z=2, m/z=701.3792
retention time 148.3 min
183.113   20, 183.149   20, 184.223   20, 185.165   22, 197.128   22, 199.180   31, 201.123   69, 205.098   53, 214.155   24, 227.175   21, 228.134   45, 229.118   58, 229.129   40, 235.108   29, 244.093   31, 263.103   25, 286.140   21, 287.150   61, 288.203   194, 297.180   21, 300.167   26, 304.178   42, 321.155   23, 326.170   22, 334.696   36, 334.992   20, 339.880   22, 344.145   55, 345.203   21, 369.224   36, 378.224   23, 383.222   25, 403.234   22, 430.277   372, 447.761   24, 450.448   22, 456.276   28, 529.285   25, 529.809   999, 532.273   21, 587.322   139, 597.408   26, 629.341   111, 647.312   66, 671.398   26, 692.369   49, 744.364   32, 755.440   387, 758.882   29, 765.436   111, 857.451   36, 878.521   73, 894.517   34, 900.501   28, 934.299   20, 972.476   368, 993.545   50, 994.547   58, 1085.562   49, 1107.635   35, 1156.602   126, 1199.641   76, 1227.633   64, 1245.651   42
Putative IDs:
* VEDFRPLDIAAR	confident, 99%
Formula: C62H100N18O19
Calculated mass: 1400.7412 Da
Precursor error: +1.9 ppm
Matched intensity: 69%
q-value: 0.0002
Source protein: Indole-3-glycerol phosphate synthase (trpC, Q8KBW1)
Organism: Chlorobaculum tepidum
Precursor neutral mass: 1400.744 Da
Termini: one end was not made by the enzyme
Fragment annotation: 201.12 [a2], 229.12 [b2], 229.13 [y2-NH3], 235.11 [int. DF-CO], 263.10 [int. DF], 300.17 [y3-NH3], 304.18 [int. FR], 326.17 [int. PLD], 344.15 [b3], 378.22 [y7^2], 430.28 [y4], 447.76 [y8-NH3^2], 456.28 [y8^2], 529.81 [y9^2], 587.32 [y10^2], 647.31 [b5], 692.37 [parent-H2O^2], 744.36 [b6], 755.44 [y7], 857.45 [b7], 894.52 [y8-NH3], 972.48 [b8], 1085.56 [b9], 1156.60 [b10], 1199.64 [a11], 1227.63 [b11]

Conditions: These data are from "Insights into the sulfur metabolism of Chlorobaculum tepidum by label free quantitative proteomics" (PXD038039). The sample under study is from Chlorobaculum tepidum TLS. Recorded for this sample: material: whole cell lysate; time: 40 hours post incubation. Peptides were generated by digestion with trypsin. How were the ions fragmented? By HCD.